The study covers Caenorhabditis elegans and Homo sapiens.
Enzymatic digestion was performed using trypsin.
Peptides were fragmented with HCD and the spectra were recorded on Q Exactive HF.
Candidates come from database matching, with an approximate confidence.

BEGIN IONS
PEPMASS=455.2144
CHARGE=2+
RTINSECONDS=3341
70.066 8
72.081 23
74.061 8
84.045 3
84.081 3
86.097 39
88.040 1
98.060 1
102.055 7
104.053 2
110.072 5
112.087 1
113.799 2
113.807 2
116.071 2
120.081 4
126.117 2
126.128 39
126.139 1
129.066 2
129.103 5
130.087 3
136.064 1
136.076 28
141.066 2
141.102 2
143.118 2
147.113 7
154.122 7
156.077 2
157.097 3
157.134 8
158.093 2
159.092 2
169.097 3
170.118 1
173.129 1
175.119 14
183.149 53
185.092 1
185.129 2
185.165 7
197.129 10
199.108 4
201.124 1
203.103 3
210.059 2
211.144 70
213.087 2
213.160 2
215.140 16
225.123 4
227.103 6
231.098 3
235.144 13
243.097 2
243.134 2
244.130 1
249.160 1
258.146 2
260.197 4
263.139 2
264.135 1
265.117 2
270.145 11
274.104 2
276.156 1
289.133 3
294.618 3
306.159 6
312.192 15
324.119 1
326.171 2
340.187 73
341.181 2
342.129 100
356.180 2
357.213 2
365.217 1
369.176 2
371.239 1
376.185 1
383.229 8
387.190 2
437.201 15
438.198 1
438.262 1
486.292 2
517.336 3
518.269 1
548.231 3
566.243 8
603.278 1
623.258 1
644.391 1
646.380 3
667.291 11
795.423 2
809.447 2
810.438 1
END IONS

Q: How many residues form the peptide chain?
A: 7 amino acid residues.

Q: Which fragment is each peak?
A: 86.097 imm. L/I, 215.140 a2, 437.201 y3, 175.119 y1, 667.291 y5, 566.243 y4, 74.061 imm. T, 102.055 a1, 306.159 y2, 225.123 b2-H2O, 84.045 imm. E-H2O, 289.133 y2-NH3, 548.231 y4-H2O, 326.171 b3-H2O, 158.093 y1-NH3, 243.134 b2, 104.053 imm. M, 112.087 imm. R-NH3

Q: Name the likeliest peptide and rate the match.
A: ELTEMMR
Confidence: 98%